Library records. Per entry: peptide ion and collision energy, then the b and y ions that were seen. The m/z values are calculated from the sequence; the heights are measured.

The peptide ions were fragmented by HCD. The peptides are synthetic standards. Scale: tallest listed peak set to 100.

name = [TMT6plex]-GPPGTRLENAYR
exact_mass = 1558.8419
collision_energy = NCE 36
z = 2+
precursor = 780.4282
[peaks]
1385.737, 24 <b11>;
1273.665, 3 <y11>;
1222.674, 4 <b10>;
1176.612, 2 <y10>;
1151.637, 3 <b9>;
1037.594, 9 <b8>;
795.467, 4 <b6>;
765.389, 7 <y6>;
693.372, 14 <b11++>;
652.305, 2 <y5>;
639.366, 2 <b5>;
637.336, 15 <y11++>;
611.841, 4 <b10++>;
576.322, 4 <b9++>;
538.319, 3 <b4>;
523.262, 18 <y4>;
519.301, 4 <b8++>;
409.219, 4 <y3>;
398.237, 2 <b6++>;
384.244, 5 <b2>;
338.182, 3 <y2>;
287.192, 24 <b1>;
175.119, 100 <y1>

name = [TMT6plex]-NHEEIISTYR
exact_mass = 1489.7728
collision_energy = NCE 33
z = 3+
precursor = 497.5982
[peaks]
1010.515, 2 <y8>;
881.473, 14 <y7>;
852.441, 5 <b5>;
752.430, 19 <y6>;
739.357, 23 <b4>;
639.346, 51 <y5>;
610.315, 11 <b3>;
526.262, 65 <y4>;
481.272, 44 <b2>;
439.230, 9 <y3>;
426.724, 16 <b5++>;
370.182, 100 <b4++>;
344.213, 25 <b1>;
338.182, 4 <y2>;
305.661, 52 <b3++>;
241.140, 24 <b2++>;
175.119, 12 <y1>

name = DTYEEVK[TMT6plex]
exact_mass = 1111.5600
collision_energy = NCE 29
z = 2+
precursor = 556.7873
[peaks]
896.493, 10 <y5>;
733.429, 72 <y4>;
638.230, 10 <b5>;
604.387, 100 <y3>;
509.188, 11 <b4>;
475.344, 83 <y2>;
448.750, 9 <y5++>;
380.145, 8 <b3>;
376.276, 97 <y1>;
217.082, 20 <b2>

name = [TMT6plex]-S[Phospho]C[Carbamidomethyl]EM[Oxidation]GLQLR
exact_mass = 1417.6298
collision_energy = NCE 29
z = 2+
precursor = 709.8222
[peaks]
1244.525, 12 <b8>;
1131.441, 17 <b7>;
1022.476, 31 <y8>;
1003.383, 19 <b6>;
890.299, 19 <b5>;
862.445, 9 <y7>;
833.277, 14 <b4>;
733.403, 27 <y6>;
686.242, 44 <b3>;
557.199, 5 <b2>;
529.346, 11 <y4>;
416.262, 27 <y3>;
397.169, 64 <b1>;
288.203, 25 <y2>;
175.119, 100 <y1>

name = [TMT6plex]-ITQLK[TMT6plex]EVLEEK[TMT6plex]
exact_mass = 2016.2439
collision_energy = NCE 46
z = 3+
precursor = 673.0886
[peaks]
1332.814, 5 <y7>;
1171.745, 13 <b6>;
975.556, 38 <y6>;
846.513, 38 <y5>;
838.006, 16 <y10++>;
821.495, 6 <b10++>;
787.482, 6 <y9++>;
756.974, 16 <b9++>;
747.445, 55 <y4>;
723.453, 7 <y8++>;
692.452, 11 <b8++>;
685.445, 45 <b4>;
666.911, 12 <y7++>;
635.910, 32 <b7++>;
634.361, 47 <y3>;
586.376, 85 <b6++>;
572.361, 100 <b3>;
521.855, 20 <b5++>;
505.318, 55 <y2>;
444.302, 39 <b2>;
376.276, 52 <y1>;
343.254, 58 <b1>

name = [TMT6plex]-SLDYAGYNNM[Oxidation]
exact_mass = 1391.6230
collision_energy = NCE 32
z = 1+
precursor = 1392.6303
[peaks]
1227.584, 14 <b9>;
1113.541, 24 <b8>;
999.498, 28 <b7>;
836.435, 44 <b6>;
779.414, 49 <b5>;
708.377, 49 <b4>;
545.313, 100 <b3>;
430.286, 12 <b2>;
394.139, 1 <y3>;
317.202, 13 <b1>;
280.096, 2 <y2>

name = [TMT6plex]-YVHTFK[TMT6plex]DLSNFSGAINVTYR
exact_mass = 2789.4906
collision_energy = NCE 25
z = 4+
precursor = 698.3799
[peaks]
1241.627, 12 <y11>;
1127.584, 6 <y10>;
1070.086, 6 <b15++>;
1013.544, 31 <b14++>;
980.516, 56 <y9>;
978.025, 12 <b13++>;
949.514, 12 <b12++>;
905.998, 19 <b11++>;
893.484, 56 <y8>;
836.462, 12 <y7>;
832.464, 25 <b10++>;
775.443, 12 <b9++>;
765.425, 38 <y6>;
751.740, 12 <b16+++>;
713.726, 19 <b15+++>;
676.031, 56 <b14+++>;
675.385, 25 <b7++>;
652.341, 100 <y5>;
633.345, 62 <b12+++>;
629.361, 12 <b3>;
604.335, 50 <b11+++>;
555.312, 31 <b10+++>;
538.298, 12 <y4>;
488.287, 25 <b8+++>;
450.592, 12 <b7+++>;
439.230, 25 <y3>;
383.216, 6 <y6++>;
175.119, 12 <y1>

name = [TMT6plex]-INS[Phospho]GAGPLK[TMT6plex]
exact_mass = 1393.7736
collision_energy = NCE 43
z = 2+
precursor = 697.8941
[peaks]
771.493, 15 <y6>;
714.471, 11 <y5>;
643.434, 52 <y4>;
586.413, 39 <y3>;
489.360, 9 <y2>;
457.297, 38 <b2>;
376.276, 100 <y1>;
343.254, 66 <b1>

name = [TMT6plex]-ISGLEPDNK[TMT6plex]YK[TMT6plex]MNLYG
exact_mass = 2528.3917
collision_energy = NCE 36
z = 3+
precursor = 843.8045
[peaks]
1800.972, 3 <y11>;
1117.591, 10 <y7>;
1094.080, 16 <y15++>;
1050.564, 6 <y14++>;
965.511, 6 <y12++>;
954.528, 16 <y6>;
941.514, 48 <b7>;
900.990, 39 <y11++>;
794.950, 65 <y9++>;
788.443, 10 <b10++>;
737.928, 10 <y8++>;
729.434, 74 <b5>;
706.911, 19 <b9++>;
600.392, 29 <b4>;
487.308, 19 <b3>;
430.286, 23 <b2>;
343.254, 100 <b1>;
239.103, 6 <y2>

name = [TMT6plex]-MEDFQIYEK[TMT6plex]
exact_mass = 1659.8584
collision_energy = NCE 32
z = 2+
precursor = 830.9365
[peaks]
1300.662, 19 <y8>;
1285.597, 21 <b8>;
1171.620, 18 <y7>;
1156.555, 18 <b7>;
1056.593, 54 <y6>;
993.491, 43 <b6>;
909.524, 17 <y5>;
880.407, 62 <b5>;
781.466, 29 <y4>;
752.349, 22 <b4>;
668.382, 53 <y3>;
605.280, 100 <b3>;
505.318, 26 <y2>;
490.253, 24 <b2>;
376.276, 48 <y1>;
361.211, 23 <b1>

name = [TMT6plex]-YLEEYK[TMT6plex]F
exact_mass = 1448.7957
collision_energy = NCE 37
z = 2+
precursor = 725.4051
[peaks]
1057.577, 39 <y6>;
944.493, 50 <y5>;
927.466, 31 <b5>;
815.450, 34 <y4>;
764.403, 63 <b4>;
686.407, 41 <y3>;
642.866, 24 <b6++>;
635.360, 56 <b3>;
523.344, 44 <y2>;
506.318, 47 <b2>;
393.234, 100 <b1>

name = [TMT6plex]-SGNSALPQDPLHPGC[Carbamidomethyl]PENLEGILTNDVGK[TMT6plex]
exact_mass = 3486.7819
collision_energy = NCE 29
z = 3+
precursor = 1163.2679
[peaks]
1727.938, 15 <y14>;
1446.754, 31 <b12>;
1365.192, 8 <y23++>;
1309.695, 23 <b11>;
1274.715, 15 <y10>;
1196.611, 31 <b10>;
1195.123, 38 <y20++>;
1145.673, 31 <y9>;
1107.544, 8 <b19++>;
1099.558, 100 <b9>;
1090.054, 8 <y18++>;
1021.525, 46 <y17++>;
984.531, 8 <b8>;
975.567, 31 <y7>;
880.933, 15 <b15++>;
862.483, 23 <y6>;
761.435, 15 <y5>;
759.420, 85 <b6>;
723.881, 31 <b12++>;
646.336, 23 <b5>;
532.366, 31 <y3>;
433.297, 15 <y2>;
376.276, 15 <y1>

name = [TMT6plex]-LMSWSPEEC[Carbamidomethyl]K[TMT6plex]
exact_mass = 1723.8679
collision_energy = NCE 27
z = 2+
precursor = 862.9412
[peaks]
1382.628, 26 <y9>;
1349.607, 5 <b9>;
1251.588, 30 <y8>;
1189.576, 10 <b8>;
1164.556, 23 <y7>;
1060.533, 9 <b7>;
978.476, 63 <y6>;
891.444, 100 <y5>;
834.438, 75 <b5>;
794.392, 3 <y4>;
747.406, 42 <b4>;
665.349, 22 <y3>;
561.327, 43 <b3>;
536.306, 36 <y2>;
474.295, 55 <b2>;
446.226, 5 <y5++>;
376.276, 23 <y1>;
343.254, 83 <b1>

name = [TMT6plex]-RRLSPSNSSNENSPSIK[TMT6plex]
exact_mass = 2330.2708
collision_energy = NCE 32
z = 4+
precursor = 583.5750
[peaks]
921.966, 6 <b15++>;
874.520, 2 <y6>;
829.924, 46 <b13++>;
795.402, 1 <y13++>;
786.408, 80 <b12++>;
760.477, 11 <y5>;
729.387, 76 <b11++>;
673.445, 100 <y4>;
664.865, 39 <b10++>;
614.980, 2 <b15+++>;
607.844, 8 <b9++>;
585.969, 1 <b14+++>;
576.392, 76 <y3>;
564.328, 3 <b8++>;
553.618, 34 <b13+++>;
524.608, 32 <b12+++>;
520.812, 3 <b7++>;
489.360, 48 <y2>;
486.593, 26 <b11+++>;
443.579, 7 <b10+++>;
380.742, 10 <y5++>;
376.276, 79 <y1>;
337.226, 87 <y4++>;
245.184, 2 <y2++>